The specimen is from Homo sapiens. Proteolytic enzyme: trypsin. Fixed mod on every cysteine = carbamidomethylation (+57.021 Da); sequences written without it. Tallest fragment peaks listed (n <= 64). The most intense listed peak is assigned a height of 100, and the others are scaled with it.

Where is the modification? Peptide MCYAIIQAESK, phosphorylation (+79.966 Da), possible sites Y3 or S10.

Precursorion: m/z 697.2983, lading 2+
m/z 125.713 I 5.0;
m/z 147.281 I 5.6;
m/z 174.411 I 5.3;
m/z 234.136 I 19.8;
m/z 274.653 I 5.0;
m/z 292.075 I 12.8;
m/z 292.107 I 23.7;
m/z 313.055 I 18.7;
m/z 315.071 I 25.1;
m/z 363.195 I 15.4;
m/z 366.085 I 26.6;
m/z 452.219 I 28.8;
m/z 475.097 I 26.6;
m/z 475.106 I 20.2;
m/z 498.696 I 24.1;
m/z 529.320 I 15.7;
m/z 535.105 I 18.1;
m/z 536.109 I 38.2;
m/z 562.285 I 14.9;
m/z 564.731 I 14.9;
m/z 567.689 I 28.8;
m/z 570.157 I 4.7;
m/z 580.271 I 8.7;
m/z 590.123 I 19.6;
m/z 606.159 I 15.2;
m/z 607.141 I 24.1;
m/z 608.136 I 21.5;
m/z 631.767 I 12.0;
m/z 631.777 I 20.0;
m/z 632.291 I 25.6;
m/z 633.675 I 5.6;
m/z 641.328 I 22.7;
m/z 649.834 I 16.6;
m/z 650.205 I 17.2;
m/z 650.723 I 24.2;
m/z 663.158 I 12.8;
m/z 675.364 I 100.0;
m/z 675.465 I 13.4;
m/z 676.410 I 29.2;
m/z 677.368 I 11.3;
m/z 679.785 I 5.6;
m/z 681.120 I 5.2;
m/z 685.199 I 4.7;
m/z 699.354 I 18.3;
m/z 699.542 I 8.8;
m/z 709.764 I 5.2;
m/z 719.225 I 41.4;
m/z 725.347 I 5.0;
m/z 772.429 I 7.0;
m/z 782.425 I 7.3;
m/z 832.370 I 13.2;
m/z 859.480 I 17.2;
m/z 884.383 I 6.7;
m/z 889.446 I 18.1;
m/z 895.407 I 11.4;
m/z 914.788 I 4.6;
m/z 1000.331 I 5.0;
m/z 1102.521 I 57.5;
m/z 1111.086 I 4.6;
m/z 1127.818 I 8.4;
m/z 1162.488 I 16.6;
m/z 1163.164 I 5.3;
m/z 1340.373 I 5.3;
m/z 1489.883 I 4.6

The signal assigned to b3 at 535.105, y6 at 675.364 and b5 at 719.225 is compatible with Y3 and not with S10. The site is Y3, that is, MCY(ph)AIIQAESK.

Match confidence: firm
Ion assignments: b2 at 292.075; internal CY(ph)A at 475.106; b3 at 535.105; y5 at 562.285; y10²⁺ at 631.777; y6 at 675.364; b5 at 719.225; y8 at 859.480; y9 at 1102.521